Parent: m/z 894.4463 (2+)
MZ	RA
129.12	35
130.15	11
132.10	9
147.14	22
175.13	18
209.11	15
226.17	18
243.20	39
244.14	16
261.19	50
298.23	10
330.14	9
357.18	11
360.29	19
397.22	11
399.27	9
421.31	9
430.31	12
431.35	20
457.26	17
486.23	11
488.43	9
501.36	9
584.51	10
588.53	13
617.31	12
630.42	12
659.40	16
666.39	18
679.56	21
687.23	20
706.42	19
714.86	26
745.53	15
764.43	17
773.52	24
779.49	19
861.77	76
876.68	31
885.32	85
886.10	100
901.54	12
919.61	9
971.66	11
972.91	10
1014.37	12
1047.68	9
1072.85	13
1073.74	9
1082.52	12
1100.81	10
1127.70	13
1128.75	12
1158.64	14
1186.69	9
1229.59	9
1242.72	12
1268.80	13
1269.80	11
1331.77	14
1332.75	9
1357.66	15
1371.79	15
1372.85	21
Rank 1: NQSSEDILRDAQAVNK (very high, 99%)
Elemental formula: C72H122N24O29 | Theoretical neutral mass: 1786.8810 Da | Residues whose order the peaks leave open: N1-Q2
Ions assigned: y1-H2O (129.12) | y1 (147.14) | b2-NH3 (226.17) | b2 (243.20) | y2 (261.19) | b3 (330.14) | y3 (360.29) | b4-H2O (399.27) | y4 (431.35) | y6 (630.42) | b12^2 (679.56) | y7 (745.53) | b14^2 or y14-H2O^2 (764.43) | y14^2 (773.52) | precursor-H2O^2 (885.32) | y8 (901.54) | y10 (1127.70) | b10 (1158.64) | b11 (1229.59) | y11 (1242.72) | b12 (1357.66) | y12 (1371.79)

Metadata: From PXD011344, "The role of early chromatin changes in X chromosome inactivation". Sample origin: Mus musculus. The digesting enzyme was trypsin. MS2 spectra: HCD, acquired on Orbitrap Fusion. Fragments were measured at unit resolution, so match them within 0.5 m/z.